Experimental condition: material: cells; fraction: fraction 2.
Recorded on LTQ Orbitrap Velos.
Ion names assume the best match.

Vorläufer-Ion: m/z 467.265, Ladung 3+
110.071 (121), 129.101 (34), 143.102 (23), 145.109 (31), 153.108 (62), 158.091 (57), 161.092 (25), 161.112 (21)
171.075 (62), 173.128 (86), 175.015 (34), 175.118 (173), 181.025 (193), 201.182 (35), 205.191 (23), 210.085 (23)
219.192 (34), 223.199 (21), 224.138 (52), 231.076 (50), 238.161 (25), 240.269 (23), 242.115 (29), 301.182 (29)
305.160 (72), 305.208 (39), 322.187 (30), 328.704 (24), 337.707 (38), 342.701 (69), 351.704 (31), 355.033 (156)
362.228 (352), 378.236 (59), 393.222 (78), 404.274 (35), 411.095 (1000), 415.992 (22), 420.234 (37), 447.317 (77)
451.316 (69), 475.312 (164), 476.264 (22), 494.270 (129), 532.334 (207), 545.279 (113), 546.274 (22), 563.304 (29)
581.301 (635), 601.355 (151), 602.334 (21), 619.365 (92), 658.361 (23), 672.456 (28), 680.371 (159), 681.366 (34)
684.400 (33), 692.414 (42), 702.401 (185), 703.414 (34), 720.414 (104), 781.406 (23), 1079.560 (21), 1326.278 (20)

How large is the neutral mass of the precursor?
The value is 1398.773 Da, the product of (m/z − 1.00728) and 3.

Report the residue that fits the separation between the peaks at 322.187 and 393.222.
The peaks are 71.035 apart, matching alanine (A) with residue mass 71.037.

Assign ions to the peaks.
175.118 = y1 +R; 322.187 = y2 +F; 393.222 = y3 +A; 494.270 = y4 +T; 581.301 = y5 +S; 680.371 = y6 +V; 781.406 = y7 +T; 362.228 = b1 +[+304.2054]-G; 475.312 = b2 +L; 532.334 = b3 +G; 619.365 = b4 +S; 720.414 = b5 +T; 158.091 = y1-NH3; 305.160 = y2-NH3; 476.264 = y4-H2O; 601.355 = b4-H2O; 702.401 = b5-H2O; 447.317 = a2; 692.414 = a5; 305.208 = cleaved tag; 681.366 = y6 isotope; 703.414 = b5-H2O isotope

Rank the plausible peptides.
1) [+304.2054]-GLGSTVSTAFR (99%)

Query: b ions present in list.
b1, b2, b3, b4 and b5.

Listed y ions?
y1, y2, y3, y4, y5, y6 and y7.

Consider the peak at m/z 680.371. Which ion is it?
m/z: 680.371 | Ion: y6 | Description: the last 6 residues (VSTAFR), charge 1+